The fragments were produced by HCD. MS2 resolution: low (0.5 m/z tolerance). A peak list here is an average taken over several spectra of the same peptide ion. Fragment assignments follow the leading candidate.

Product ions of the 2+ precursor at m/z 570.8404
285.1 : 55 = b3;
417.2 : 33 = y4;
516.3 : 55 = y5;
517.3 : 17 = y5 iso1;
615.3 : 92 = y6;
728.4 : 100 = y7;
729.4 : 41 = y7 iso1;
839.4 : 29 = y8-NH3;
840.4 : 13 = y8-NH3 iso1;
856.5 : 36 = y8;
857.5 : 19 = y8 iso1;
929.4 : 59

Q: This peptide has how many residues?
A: A total of 11 residues.

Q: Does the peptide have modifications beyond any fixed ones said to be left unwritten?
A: No modification to report.

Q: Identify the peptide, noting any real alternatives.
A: GNLQIVVQAAK
Reliability: 99%

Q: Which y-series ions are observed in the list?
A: y4, y5, y6, y7 and y8.

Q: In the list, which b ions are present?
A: b3.

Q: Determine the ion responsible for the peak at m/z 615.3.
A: Peak at m/z 615.3, assigned y6: the last 6 residues (VVQAAK), charge 1+.